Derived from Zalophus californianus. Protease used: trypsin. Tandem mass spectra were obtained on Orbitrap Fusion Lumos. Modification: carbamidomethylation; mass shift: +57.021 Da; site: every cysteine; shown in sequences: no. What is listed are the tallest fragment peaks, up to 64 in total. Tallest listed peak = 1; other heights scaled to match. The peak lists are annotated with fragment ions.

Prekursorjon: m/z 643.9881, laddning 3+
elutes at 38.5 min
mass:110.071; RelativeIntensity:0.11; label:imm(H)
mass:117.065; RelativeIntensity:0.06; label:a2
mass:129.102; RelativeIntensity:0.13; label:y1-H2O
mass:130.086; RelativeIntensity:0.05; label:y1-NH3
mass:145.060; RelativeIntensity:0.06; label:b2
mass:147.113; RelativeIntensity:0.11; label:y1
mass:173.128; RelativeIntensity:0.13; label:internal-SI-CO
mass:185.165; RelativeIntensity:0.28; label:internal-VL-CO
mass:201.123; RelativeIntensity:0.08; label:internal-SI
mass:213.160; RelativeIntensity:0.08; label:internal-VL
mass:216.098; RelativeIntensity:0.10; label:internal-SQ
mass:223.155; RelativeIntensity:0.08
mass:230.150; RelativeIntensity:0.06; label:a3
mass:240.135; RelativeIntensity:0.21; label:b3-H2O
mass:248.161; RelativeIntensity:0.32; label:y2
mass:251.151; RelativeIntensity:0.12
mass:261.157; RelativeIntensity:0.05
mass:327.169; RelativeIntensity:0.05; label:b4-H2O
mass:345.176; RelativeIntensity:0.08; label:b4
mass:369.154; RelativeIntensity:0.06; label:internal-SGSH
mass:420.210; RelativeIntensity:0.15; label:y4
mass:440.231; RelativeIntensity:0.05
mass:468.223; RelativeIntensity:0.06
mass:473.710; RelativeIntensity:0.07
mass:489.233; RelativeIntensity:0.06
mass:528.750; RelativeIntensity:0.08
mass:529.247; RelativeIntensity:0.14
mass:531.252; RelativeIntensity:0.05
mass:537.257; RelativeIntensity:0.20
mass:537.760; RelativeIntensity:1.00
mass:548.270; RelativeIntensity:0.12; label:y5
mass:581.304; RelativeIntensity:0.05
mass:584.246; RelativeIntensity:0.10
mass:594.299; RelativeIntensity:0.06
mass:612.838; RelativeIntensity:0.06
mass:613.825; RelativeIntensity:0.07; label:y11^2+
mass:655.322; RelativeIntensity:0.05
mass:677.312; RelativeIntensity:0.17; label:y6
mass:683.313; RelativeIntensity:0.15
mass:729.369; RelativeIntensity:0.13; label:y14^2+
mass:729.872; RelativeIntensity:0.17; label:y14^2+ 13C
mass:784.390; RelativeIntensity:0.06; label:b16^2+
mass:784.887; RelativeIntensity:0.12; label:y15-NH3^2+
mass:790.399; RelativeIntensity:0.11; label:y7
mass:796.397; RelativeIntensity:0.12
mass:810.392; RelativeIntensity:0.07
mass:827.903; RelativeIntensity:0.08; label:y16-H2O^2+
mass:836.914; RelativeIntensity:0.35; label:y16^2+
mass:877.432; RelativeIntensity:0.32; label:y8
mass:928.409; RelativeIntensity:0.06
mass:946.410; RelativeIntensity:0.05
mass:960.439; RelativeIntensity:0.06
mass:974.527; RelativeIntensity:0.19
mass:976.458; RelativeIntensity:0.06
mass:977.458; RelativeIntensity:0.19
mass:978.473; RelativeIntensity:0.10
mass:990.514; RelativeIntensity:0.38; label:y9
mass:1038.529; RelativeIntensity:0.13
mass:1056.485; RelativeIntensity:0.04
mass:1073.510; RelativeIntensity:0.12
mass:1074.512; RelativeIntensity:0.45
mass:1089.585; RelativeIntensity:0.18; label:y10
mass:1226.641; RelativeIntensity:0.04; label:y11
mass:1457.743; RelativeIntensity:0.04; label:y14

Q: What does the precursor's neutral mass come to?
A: 1928.942 Da, which is the difference m/z − 1.00728 multiplied by 3.

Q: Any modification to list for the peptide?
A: No, nothing to report.

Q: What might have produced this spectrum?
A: GSISQSGSHVLSIEQGDTK
Confidence: high, 99%